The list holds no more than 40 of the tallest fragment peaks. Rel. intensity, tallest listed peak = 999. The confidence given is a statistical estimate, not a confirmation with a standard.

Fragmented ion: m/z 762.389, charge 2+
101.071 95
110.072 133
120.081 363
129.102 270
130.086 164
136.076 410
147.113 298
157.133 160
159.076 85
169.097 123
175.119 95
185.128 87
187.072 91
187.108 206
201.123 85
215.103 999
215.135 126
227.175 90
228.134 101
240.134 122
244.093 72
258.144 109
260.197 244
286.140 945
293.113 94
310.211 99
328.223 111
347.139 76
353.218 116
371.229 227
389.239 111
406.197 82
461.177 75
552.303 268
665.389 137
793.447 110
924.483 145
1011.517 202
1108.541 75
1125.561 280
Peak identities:
101.071	imm(Q)
129.102	y1-H2O
130.086	y1-NH3
136.076	imm(Y)
147.113	y1
157.133	internal AL-CO
159.076	internal DA-CO
185.128	internal AL
187.072	internal DA
187.108	a2
215.103	b2
228.134	internal LN
258.144	a3
260.197	y2
286.140	b3
293.113	internal YE
347.139	internal SMQ
371.229	y3-H2O
389.239	y3
406.197	internal LYE
552.303	y4
665.389	y5
793.447	y6
924.483	y7
1011.517	y8
1108.541	y9-NH3
1125.561	y9
Candidate peptides:
#1 VDALNSMQLYEIK | 0.99
Modifications: none | Molecular formula: C67H110N16O22S | Monoisotopic mass: 1522.7701 Da | Matched intensity: 79% | Bonds covered: 11 of 12 | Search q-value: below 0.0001

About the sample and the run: The sample analysed here came from Drosophila melanogaster. The digesting enzyme was trypsin. Data were collected with HCD fragmentation on Q Exactive.